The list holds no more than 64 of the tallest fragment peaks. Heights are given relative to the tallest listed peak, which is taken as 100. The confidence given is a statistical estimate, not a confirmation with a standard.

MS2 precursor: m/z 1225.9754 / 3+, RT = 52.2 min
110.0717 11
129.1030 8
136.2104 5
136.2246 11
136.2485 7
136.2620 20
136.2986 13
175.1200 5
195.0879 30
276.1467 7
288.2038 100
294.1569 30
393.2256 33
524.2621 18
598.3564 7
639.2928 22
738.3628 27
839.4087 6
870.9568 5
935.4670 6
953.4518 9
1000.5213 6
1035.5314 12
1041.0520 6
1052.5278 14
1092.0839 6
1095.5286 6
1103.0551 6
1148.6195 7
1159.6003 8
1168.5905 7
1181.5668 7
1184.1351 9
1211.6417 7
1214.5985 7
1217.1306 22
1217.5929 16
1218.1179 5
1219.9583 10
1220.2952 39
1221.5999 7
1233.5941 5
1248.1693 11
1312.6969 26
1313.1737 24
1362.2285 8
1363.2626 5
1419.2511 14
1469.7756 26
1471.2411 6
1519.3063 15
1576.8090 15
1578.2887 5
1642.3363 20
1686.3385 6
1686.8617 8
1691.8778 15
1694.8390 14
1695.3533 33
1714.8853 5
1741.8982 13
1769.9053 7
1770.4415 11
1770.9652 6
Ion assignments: 110.0717 [H immonium], 175.1200 [y1], 195.0879 [b2], 276.1467 [b3-18], 288.2038 [y2], 294.1569 [b3], 393.2256 [b4], 524.2621 [b5], 639.2928 [b6], 738.3628 [b7], 839.4087 [b8], 953.4518 [b9], 1035.5314 [y20^2], 1052.5278 [b10], 1092.0839 [y21^2], 1148.6195 [y22^2], 1181.5668 [b11], 1184.1351 [y23^2], 1219.9583 [precursor-18^3], 1220.2952 [precursor-17^3], 1248.1693 [y24^2], 1312.6969 [y25^2], 1362.2285 [y26^2], 1419.2511 [y27^2], 1469.7756 [y28^2], 1519.3063 [y29^2], 1576.8090 [y30^2], 1642.3363 [y31^2], 1686.3385 [b33-17^2], 1691.8778 [y32^2], 1694.8390 [b33^2], 1695.3533 [b33^2 13C], 1769.9053 [y34^2]
ID: HGVVMDVTNVEQALIAEEAGATAVMALERVPADIR (confidence 99%)
Modifications: none | Molecular formula: C157H263N45O52S2 | Calculated mass: 3674.8760 Da | Mass error: +7.7 ppm | Intensity explained: 69% | Backbone bonds with an ion: 17 of 34 | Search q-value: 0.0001 | Stretches of unproven order: A16-D33

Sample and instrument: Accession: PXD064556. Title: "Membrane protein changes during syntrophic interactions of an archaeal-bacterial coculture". Species in the dataset: Nitratidesulfovibrio vulgaris str. Hildenborough and Methanococcus maripaludis S2. Sample conditions: treatment: monoculture; material: whole cells; medium: CCMA medium, anaerobic, 37 °C; time: stationary phase. Proteolysis was carried out with trypsin. The mass spectrometer used was Orbitrap Exploris 480, with HCD as the fragmentation method.